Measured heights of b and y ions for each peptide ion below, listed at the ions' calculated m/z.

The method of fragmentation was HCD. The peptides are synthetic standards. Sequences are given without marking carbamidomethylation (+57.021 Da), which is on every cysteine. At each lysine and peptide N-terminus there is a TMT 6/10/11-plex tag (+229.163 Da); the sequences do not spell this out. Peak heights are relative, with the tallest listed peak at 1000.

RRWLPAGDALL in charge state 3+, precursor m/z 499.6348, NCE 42
mz 132.102 | i 110 | label y1
mz 245.186 | i 20 | label y2
mz 386.271 | i 10 | label b1
mz 421.272 | i 20 | label b4 2+
mz 505.316 | i 10 | label b6 2+
mz 533.827 | i 70 | label b7 2+
mz 591.341 | i 1000 | label b8 2+
mz 626.859 | i 60 | label b9 2+

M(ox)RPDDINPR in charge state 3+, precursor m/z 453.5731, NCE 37
mz 175.119 | i 333 | label y1
mz 267.157 | i 30 | label b2 2+
mz 272.172 | i 455 | label y2
mz 373.197 | i 51 | label b4 2+
mz 377.206 | i 20 | label b1
mz 386.215 | i 394 | label y3
mz 413.706 | i 121 | label y7 2+
mz 430.710 | i 162 | label b5 2+
mz 487.252 | i 20 | label b6 2+
mz 491.757 | i 344 | label y8 2+
mz 499.299 | i 1000 | label y4
mz 544.274 | i 71 | label b7 2+
mz 614.326 | i 697 | label y5
mz 729.353 | i 192 | label y6
mz 826.405 | i 374 | label y7

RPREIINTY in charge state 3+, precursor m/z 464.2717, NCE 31
mz 182.081 | i 270 | label y1
mz 193.639 | i 10 | label b1 2+
mz 283.129 | i 120 | label y2
mz 320.216 | i 70 | label b3 2+
mz 384.738 | i 80 | label b4 2+
mz 386.271 | i 30 | label b1
mz 441.280 | i 120 | label b5 2+
mz 497.822 | i 190 | label b6 2+
mz 554.843 | i 1000 | label b7 2+
mz 605.367 | i 120 | label b8 2+

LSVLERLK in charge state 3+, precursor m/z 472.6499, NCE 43
mz 245.184 | i 20 | label y2 2+
mz 323.234 | i 420 | label y3 2+
mz 343.254 | i 360 | label b1
mz 376.276 | i 1000 | label y1
mz 387.755 | i 50 | label y4 2+
mz 430.286 | i 800 | label b2
mz 444.297 | i 60 | label y5 2+
mz 464.295 | i 240 | label b6 2+
mz 489.360 | i 630 | label y2
mz 493.832 | i 50 | label y6 2+
mz 520.837 | i 10 | label b7 2+
mz 529.355 | i 760 | label b3
mz 537.348 | i 230 | label y7 2+
mz 642.439 | i 280 | label b4
mz 645.461 | i 20 | label y3
mz 771.481 | i 130 | label b5
mz 774.503 | i 20 | label y4
mz 887.588 | i 30 | label y5
mz 986.656 | i 10 | label y6
mz 1073.688 | i 40 | label y7

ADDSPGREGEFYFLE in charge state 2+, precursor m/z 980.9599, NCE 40
mz 148.060 | i 80 | label y1
mz 261.145 | i 110 | label y2
mz 301.207 | i 170 | label b1
mz 408.213 | i 10 | label y3
mz 416.234 | i 460 | label b2
mz 464.738 | i 70 | label b7 2+
mz 529.259 | i 30 | label b8 2+
mz 531.261 | i 1000 | label b3
mz 557.770 | i 30 | label b9 2+
mz 618.293 | i 400 | label b4
mz 622.291 | i 290 | label b10 2+
mz 695.825 | i 120 | label b11 2+
mz 715.346 | i 10 | label b5
mz 772.367 | i 80 | label b6
mz 777.357 | i 140 | label b12 2+
mz 850.891 | i 50 | label b13 2+
mz 1189.552 | i 20 | label y9
mz 1243.575 | i 20 | label b10
mz 1246.574 | i 30 | label y10
mz 1343.627 | i 40 | label y11
mz 1390.644 | i 10 | label b11
mz 1430.659 | i 140 | label y12
mz 1545.686 | i 20 | label y13

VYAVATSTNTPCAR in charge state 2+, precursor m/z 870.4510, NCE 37
mz 175.119 | i 550 | label y1
mz 246.156 | i 190 | label y2
mz 329.239 | i 1000 | label b1
mz 492.302 | i 710 | label b2
mz 503.239 | i 330 | label y4
mz 504.232 | i 60 | label y9 2+
mz 563.339 | i 830 | label b3
mz 604.287 | i 130 | label y5
mz 662.407 | i 580 | label b4
mz 718.330 | i 110 | label y6
mz 733.445 | i 340 | label b5
mz 819.378 | i 120 | label y7
mz 834.492 | i 160 | label b6
mz 906.410 | i 150 | label y8
mz 921.524 | i 50 | label b7
mz 1007.457 | i 270 | label y9
mz 1078.495 | i 530 | label y10
mz 1136.615 | i 110 | label b9
mz 1177.563 | i 330 | label y11
mz 1237.663 | i 60 | label b10
mz 1248.600 | i 380 | label y12
mz 1411.663 | i 710 | label y13

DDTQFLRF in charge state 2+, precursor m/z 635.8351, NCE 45
mz 166.086 | i 70 | label y1
mz 322.187 | i 110 | label y2
mz 345.197 | i 360 | label b1
mz 435.271 | i 110 | label y3
mz 460.224 | i 730 | label b2
mz 553.296 | i 30 | label b7 2+
mz 561.272 | i 500 | label b3
mz 582.340 | i 60 | label y4
mz 689.330 | i 1000 | label b4
mz 710.398 | i 50 | label y5
mz 811.446 | i 300 | label y6
mz 836.399 | i 320 | label b5
mz 926.473 | i 140 | label y7
mz 949.483 | i 70 | label b6

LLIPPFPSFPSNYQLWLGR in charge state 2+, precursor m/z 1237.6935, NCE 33
mz 175.119 | i 10 | label y1
mz 232.140 | i 10 | label y2
mz 343.254 | i 310 | label b1
mz 345.224 | i 10 | label y3
mz 456.338 | i 1000 | label b2
mz 531.304 | i 20 | label y4
mz 569.422 | i 950 | label b3
mz 644.388 | i 10 | label y5
mz 666.475 | i 20 | label b4
mz 772.446 | i 10 | label y6
mz 782.899 | i 20 | label y13 2+
mz 856.433 | i 10 | label y14 2+
mz 904.960 | i 10 | label y15 2+
mz 910.596 | i 20 | label b6
mz 935.510 | i 10 | label y7
mz 953.486 | i 350 | label y16 2+
mz 1233.637 | i 90 | label y10
mz 1380.706 | i 20 | label y11
mz 1467.738 | i 10 | label y12
mz 1564.791 | i 120 | label y13
mz 1711.859 | i 20 | label y14
mz 1808.912 | i 50 | label y15
mz 1905.965 | i 420 | label y16